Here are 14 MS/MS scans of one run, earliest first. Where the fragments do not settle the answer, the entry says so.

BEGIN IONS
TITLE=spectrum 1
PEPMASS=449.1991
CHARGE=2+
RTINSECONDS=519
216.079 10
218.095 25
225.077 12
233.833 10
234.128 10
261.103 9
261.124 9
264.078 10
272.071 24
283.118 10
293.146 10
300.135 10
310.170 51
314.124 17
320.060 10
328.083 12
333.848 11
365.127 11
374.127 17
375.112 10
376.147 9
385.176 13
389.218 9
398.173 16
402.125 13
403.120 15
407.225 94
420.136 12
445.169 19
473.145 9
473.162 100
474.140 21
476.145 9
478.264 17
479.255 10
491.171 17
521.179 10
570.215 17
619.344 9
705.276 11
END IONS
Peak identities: 473.16 b4-18, 407.23 y3, 310.17 y2, 272.07 b2-17, 474.14 b4-17, 478.26 y4, 570.22 b5-18, 491.17 b4, 385.18 y6^2, 402.13 b3-18, 420.14 b3, 300.14 int. MAP, 293.15 y2-17, 261.12 int. PY, 261.10 a2, 389.22 y3-18
Putative IDs:
1. QC(+57.02)MAPYK 0.55

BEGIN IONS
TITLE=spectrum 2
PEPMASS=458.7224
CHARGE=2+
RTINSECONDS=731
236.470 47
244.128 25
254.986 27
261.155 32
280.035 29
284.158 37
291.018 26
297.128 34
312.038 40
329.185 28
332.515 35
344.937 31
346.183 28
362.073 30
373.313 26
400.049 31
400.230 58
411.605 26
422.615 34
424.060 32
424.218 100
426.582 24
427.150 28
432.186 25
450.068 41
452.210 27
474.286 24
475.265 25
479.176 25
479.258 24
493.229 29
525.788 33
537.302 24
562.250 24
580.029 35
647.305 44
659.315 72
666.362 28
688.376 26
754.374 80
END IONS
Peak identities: 424.22 y3, 261.16 y2, 493.23 b4, 244.13 y2-17, 537.30 y4
Putative IDs:
1. YSEIYNK 0.50

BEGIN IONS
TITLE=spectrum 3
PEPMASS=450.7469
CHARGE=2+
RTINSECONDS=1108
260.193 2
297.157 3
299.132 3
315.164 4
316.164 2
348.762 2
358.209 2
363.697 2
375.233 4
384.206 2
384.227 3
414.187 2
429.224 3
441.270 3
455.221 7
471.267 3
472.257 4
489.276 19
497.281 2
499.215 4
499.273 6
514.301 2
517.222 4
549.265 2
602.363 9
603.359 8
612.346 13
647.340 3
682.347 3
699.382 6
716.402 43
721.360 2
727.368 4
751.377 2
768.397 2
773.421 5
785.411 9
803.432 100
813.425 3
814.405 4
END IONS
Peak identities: 803.43 y7, 716.40 y6, 489.28 y4, 602.36 y5, 315.16 int. SNI, 375.23 y3, 299.13 b3, 297.16 int. SNI-18, 471.27 y4-18, 358.21 y3-17
Putative IDs:
1. PSNINSLR 0.90
Elemental formula: C37H65N13O13
Mass error: -3.6 ppm
Backbone bonds with an ion: 5 of 7

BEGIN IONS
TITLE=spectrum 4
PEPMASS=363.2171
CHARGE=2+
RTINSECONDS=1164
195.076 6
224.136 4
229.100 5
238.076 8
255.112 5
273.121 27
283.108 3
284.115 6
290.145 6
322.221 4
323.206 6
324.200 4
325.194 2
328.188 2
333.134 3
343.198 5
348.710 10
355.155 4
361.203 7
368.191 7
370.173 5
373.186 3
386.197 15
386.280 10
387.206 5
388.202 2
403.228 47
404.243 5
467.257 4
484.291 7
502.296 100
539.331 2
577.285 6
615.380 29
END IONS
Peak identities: nothing assigned
Putative IDs: unidentified

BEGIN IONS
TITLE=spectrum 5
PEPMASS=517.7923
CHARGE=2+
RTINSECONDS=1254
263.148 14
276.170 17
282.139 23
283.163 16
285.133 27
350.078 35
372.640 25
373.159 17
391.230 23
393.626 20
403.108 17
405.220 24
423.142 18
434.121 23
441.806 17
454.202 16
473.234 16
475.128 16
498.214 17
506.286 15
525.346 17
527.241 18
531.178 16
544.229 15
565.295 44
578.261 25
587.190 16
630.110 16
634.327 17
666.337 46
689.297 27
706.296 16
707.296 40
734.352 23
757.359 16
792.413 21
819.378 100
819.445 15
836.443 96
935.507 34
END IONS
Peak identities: 836.44 y8, 666.34 y6, 565.30 y5, 935.51 y9, 276.17 y2
Putative IDs:
1. VVGLTTSTTR 0.80

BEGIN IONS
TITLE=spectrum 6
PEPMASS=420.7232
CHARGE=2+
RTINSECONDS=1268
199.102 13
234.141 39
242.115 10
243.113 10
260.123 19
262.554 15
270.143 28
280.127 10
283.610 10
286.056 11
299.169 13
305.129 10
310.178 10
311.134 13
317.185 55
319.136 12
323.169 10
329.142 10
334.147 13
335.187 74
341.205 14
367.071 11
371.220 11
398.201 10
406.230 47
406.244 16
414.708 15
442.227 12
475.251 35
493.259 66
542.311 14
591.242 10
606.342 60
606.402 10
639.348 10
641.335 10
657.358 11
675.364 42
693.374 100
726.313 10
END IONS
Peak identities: 693.37 y7, 335.19 y3, 493.26 y5, 606.34 y6, 317.19 y3-18, 406.23 y4, 675.36 y7-18, 234.14 y2, 475.25 y5-18, 260.12 int. SAT
Putative IDs:
1. FSISATSK 0.95
Elemental formula: C37H61N9O13
Mass error: -8.4 ppm
Backbone bonds with an ion: 6 of 7

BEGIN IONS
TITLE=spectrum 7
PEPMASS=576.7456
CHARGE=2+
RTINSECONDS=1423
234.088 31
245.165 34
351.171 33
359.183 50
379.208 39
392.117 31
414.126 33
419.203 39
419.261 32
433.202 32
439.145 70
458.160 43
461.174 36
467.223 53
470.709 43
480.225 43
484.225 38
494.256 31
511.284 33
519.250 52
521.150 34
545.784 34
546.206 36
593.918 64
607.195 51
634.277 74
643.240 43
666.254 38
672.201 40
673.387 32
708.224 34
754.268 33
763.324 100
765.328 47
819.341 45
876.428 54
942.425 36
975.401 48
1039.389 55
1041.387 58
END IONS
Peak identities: 763.32 y6, 634.28 y5, 1039.39 y8, 519.25 y4, 975.40 y8-64
Putative IDs:
1. IEM(+15.99)EDWEGK 0.70

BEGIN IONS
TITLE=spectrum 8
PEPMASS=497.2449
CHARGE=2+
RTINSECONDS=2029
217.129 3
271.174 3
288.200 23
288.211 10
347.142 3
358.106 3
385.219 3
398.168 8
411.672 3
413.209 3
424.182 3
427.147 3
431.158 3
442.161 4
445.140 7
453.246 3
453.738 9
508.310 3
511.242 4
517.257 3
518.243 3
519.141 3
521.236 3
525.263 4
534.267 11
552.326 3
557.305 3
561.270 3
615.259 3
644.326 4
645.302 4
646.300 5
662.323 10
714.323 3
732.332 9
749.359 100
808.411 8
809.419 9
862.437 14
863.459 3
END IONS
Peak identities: 749.36 y6, 288.20 y2, 862.44 y7, 534.27 y4, 662.32 y5, 732.33 y6-17, 645.30 y5-17, 385.22 y3-18, 271.17 y2-17
Putative IDs:
1. MISQMDIR 0.98
Elemental formula: C40H72N12O13S2
Mass error: -3.1 ppm
Backbone bonds with an ion: 5 of 7

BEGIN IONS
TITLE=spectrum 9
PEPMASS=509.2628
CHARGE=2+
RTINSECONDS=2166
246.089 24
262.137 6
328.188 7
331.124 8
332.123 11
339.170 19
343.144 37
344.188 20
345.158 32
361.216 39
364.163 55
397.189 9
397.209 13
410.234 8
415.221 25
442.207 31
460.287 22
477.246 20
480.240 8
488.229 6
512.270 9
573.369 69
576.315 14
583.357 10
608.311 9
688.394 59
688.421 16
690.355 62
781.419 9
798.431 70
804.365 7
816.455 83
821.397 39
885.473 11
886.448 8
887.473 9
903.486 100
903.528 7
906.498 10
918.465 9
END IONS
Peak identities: 690.36 y6, 364.16 y3, 821.40 y7, 343.14 int. PMN, 345.16 int. MNV, 442.21 b4, 477.25 y4, 576.32 y5, 804.37 y7-17
Putative IDs:
1. VPMNVLC(+57.02)GK 0.98
Elemental formula: C43H76N12O12S2
Mass error: -3.6 ppm
Backbone bonds with an ion: 5 of 8
Protein: Collagen alpha-1(VI) chain (LOC113110822, A0A6P6QF81)
Position in protein: 728-736

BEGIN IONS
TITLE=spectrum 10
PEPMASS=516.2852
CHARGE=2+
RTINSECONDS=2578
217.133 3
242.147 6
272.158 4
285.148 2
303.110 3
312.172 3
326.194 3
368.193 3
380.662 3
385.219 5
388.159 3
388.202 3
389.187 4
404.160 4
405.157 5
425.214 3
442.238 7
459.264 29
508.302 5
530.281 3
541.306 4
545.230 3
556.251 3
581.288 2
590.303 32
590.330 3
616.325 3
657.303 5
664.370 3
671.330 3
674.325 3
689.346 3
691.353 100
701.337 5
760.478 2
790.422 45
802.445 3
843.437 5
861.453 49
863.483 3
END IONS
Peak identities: 691.35 y6, 861.45 y8, 790.42 y7, 590.30 y5, 459.26 y4, 442.24 y4-17, 242.15 b3, 843.44 y8-18, 385.22 y3-17, 272.16 int. AVT, 674.33 y6-17, 303.11 int. MGN
Putative IDs:
1. GIAVTMGNIR 0.95
Elemental formula: C43H78N14O13S
Mass error: -3.4 ppm
Backbone bonds with an ion: 5 of 9
Protein: Inter-alpha-trypsin inhibitor heavy chain H3-like (LOC113055482, A0A6P6KZC9)
Position in protein: 786-795

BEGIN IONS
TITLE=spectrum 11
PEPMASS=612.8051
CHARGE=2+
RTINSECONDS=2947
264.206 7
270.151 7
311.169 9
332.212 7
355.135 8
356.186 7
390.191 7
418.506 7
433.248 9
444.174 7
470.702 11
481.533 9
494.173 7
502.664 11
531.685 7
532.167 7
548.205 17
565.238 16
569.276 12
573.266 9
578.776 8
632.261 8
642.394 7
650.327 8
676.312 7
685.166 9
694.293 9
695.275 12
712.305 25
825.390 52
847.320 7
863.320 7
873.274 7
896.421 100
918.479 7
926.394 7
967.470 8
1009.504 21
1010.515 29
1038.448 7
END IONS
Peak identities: 896.42 y7, 825.39 y6, 712.31 y5, 1009.50 y8, 548.21 y4-17, 565.24 y4, 695.28 y5-17, 311.17 b3-18, 694.29 y5-18
Putative IDs:
1. NTIAIFC(+57.02)ETR 0.98
Elemental formula: C52H85N15O17S
Mass error: -1.0 ppm
Backbone bonds with an ion: 5 of 9

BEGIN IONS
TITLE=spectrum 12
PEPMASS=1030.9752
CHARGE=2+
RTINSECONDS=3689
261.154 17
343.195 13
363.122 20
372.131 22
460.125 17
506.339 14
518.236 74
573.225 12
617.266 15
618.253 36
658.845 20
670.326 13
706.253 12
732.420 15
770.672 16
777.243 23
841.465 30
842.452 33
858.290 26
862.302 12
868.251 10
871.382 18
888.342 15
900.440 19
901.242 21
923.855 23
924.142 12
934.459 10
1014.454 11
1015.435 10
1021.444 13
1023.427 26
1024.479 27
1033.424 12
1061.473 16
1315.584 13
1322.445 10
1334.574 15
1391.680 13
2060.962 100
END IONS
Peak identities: 2060.96 prec, 518.24 y4, 618.25 b5, 841.47 y7, 372.13 int. PC(+57.02)N, 261.15 y2, 1315.58 b11-18
Putative IDs:
1. SC(+57.02)IQEISNQC(+57.02)LPLPC(+57.02)NK 0.55

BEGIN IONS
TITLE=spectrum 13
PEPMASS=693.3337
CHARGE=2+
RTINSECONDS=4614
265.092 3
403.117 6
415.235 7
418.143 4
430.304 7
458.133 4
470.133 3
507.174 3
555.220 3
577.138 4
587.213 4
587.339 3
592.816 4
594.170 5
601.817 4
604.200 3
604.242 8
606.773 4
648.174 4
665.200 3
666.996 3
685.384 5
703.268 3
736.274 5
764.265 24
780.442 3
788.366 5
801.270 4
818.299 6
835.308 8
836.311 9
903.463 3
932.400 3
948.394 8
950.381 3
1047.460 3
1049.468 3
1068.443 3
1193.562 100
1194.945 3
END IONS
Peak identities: nothing assigned
Putative IDs: none found

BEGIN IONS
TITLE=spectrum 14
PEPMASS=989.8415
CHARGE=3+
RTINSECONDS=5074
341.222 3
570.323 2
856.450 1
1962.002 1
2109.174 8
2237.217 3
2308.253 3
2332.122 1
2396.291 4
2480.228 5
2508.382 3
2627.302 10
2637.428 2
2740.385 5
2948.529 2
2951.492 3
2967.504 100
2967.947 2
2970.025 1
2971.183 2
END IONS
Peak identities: 2967.50 prec, 2627.30 y22, 2480.23 y21, 2740.39 y23, 341.22 b3, 1962.00 y16
Putative IDs:
1. NLLFSDSTKC(+57.02)LQEITQPLNEFLTQK 0.60

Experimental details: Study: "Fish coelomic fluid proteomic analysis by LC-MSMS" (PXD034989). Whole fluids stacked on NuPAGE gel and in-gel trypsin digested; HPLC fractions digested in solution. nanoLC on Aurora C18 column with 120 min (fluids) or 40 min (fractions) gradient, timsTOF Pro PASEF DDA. The digest was prepared with trypsin. Data were collected on timsTOF Pro.